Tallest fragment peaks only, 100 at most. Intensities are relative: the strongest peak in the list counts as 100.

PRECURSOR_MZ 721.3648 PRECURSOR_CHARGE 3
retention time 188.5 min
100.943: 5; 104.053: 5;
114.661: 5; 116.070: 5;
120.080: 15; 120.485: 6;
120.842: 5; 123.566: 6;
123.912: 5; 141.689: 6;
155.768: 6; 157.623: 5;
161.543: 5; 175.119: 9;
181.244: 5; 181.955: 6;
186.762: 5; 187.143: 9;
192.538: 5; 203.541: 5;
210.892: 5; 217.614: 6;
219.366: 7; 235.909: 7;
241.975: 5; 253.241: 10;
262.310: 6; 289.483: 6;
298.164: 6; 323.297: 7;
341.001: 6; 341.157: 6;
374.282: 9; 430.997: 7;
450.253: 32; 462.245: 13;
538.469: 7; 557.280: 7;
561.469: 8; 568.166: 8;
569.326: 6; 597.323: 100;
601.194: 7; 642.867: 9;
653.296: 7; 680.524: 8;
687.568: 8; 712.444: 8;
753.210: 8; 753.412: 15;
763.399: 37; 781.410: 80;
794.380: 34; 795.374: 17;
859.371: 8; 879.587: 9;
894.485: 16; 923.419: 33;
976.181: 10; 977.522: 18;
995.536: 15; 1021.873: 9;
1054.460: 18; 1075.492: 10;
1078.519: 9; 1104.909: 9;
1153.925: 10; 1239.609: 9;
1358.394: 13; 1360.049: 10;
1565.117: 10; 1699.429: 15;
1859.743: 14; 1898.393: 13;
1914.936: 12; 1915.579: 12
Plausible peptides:
  [+229.1629]-GYFPSITLMEGGAETGFR (confidence 0.99)
Mods: a TMT 6/10/11-plex tag on the N-terminus; Molecular formula: C95[13C]4H149N22[15N]O29S; Error: +0.4 ppm; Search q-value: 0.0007; Source protein: Actin-modulator (MGAL_10B092197A, A0A8B6E885); Residues: 140-157; Protein's organism: Mytilus galloprovincialis; Measured neutral mass: 2161.073 Da; Order not fixed by the main ion series: G1-Y2, P4-S5, G11-F17
Fragment matches:
175.119 y(1)
794.380 y(8)
923.419 y(9)
1054.460 y(10)
450.253 b(2)
597.323 b(3)
781.410 b(5)
894.485 b(6)
995.536 b(7)
462.245 y(4)-18
763.399 b(5)-18
977.522 b(7)-18
569.326 a(3)
753.412 a(5)
104.053 Imm-M
120.080 Imm-F

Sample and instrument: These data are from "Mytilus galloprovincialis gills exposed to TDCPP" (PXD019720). organism=Mytilus galloprovincialis. Protein cleavage by trypsin. Instrument: LTQ Orbitrap Elite.